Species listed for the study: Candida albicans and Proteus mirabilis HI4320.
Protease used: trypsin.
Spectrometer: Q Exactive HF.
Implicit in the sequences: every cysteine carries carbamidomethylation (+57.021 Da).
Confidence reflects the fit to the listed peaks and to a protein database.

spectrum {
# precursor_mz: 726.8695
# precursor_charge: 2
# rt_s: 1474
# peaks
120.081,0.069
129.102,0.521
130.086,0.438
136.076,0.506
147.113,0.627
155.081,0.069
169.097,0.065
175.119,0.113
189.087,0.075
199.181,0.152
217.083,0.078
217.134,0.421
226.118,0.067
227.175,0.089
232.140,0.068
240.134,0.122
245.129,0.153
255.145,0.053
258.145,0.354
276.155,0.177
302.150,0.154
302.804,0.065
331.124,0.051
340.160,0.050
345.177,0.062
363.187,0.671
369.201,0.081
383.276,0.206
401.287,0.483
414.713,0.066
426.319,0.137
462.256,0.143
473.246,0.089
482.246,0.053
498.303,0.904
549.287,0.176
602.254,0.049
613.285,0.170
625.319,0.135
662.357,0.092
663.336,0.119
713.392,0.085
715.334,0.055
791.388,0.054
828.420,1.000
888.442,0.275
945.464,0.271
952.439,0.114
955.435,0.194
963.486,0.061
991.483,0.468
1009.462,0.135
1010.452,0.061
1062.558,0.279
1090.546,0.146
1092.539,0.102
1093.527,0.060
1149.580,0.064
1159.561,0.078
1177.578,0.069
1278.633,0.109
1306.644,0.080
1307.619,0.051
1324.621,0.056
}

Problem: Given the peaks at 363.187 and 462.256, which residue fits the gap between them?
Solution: gap=99.069; residue=valine (V); residue mass=99.068

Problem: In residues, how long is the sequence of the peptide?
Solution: Its length is 12 residues.

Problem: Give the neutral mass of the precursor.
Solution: 1451.724 Da, the result of (m/z minus 1.00728) times 2.

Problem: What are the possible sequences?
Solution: ILRN[Deamidated]SQDYVSEK (confidence 99%)

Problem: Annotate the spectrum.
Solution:
b_7: 828.420
b_4: 498.303
y_3: 363.187
y_1: 147.113
y_1-H2O: 129.102
imm. Y: 136.076
b_8: 991.483
y_1-NH3: 130.086
y_2-H2O: 258.145
a_9: 1062.558
b_3: 383.276
y_8: 955.435
y_2: 276.155
a_2: 199.181
b_9: 1090.546
y_4: 462.256
y_5: 625.319
b_2: 227.175
b_6: 713.392
int SE: 217.083
int SE-CO: 189.087
b_10: 1177.578
b_7++: 414.713
y_3-H2O: 345.177
a_8: 963.486
int N[Deamidated]SQ: 331.124